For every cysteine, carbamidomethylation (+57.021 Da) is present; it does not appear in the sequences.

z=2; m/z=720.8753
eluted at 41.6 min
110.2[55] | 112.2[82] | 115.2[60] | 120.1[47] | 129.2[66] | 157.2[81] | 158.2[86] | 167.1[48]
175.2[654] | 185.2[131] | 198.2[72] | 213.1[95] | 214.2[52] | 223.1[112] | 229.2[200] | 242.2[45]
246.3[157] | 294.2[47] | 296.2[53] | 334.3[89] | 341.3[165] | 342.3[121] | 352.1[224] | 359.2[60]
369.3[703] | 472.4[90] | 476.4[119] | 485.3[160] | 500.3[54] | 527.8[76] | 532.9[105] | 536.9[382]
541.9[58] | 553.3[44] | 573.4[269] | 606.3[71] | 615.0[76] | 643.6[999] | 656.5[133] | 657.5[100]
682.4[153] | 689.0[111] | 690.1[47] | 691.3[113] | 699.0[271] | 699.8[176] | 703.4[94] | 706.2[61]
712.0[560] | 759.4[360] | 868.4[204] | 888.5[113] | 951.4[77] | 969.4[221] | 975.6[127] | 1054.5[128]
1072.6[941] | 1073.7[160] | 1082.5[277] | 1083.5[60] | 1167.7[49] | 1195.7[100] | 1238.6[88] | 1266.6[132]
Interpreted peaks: {"y1-H2O": 157.2, "y1-NH3": 158.2, "y1": 175.2, "a2": 185.2, "b2": 213.1, "y2-NH3": 229.2, "y2": 246.3, "a3 or y3-H2O": 341.3, "b3-NH3": 352.1, "y3": 359.2, "b3": 369.3, "y4": 472.4, "b9++": 485.3, "y10++": 536.9, "b10++": 541.9, "b5": 553.3, "y5": 573.4, "y11++": 615.0, "y12++": 643.6, "b6": 682.4, "p-H2O++": 712.0, "y7": 759.4, "b8": 868.4, "y8": 888.5, "b9-H2O": 951.4, "b9": 969.4, "y9": 975.6, "a10 or y10-H2O": 1054.5, "y10": 1072.6, "y10 M+1": 1073.7, "b10": 1082.5, "b10 M+1": 1083.5, "a11": 1167.7, "b11": 1195.7, "a12": 1238.6, "b12": 1266.6}
ID: (+26.02)-EGRPSEGETLIAR - likely, 75%
Precursor neutral mass: 1439.736 Da

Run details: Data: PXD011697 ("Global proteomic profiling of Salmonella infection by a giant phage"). The sample originates from Salmonella phage SPN3US. Sample conditions: material: cells; medium: M9CA medium with glucose. Digestion was done with trypsin. Acquisition instrument: Orbitrap Fusion Lumos. Low-resolution MS/MS; allow 0.5 m/z on fragment masses.